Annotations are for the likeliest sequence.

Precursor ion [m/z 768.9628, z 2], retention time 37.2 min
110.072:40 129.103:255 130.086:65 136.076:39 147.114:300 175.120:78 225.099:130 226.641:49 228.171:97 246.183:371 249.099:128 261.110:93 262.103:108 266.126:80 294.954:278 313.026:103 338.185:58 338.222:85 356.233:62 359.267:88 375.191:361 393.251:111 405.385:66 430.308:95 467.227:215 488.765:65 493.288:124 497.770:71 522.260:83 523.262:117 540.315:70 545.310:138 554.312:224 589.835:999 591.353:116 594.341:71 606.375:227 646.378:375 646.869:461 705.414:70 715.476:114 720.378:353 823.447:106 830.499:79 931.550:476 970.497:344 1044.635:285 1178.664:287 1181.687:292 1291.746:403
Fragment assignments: y1 +K at 147.11; y2 +V at 246.18; y3 +I at 359.27; y4 +A at 430.31; y7 +ATL at 715.48; y8 +D at 830.50; y9 +T at 931.55; y10 +I at 1044.64; y11 +H at 1181.69; y11 2+ at 591.35; b2 +KV at 228.17; b3 +Q at 356.23; b4 +H at 493.29; b5 +I at 606.38; b9 2+ at 497.77; b10 2+ +L at 554.31; b11 +A at 1178.66; b11 2+ at 589.84; b12 +I at 1291.75; b12 2+ at 646.38; y1-H2O at 129.10; y1-NH3 at 130.09; y12-NH3 2+ at 646.87; b3-H2O at 338.22; b9-H2O 2+ at 488.77; b10-H2O 2+ at 545.31; int(QH) at 266.13; int(HITD) at 467.23; imm H at 110.07
Possible peptides:
- KVQHITDATLAIVK (very strong, 99%)
Mods: none
Mass error: +4.9 ppm
Backbone bonds with an ion: 11 of 13
Taxon: Homo sapiens
Order not fixed by the main ion series: K1-V2, A8-T9

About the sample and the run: Species: Homo sapiens. Note that fragmentation was by HCD.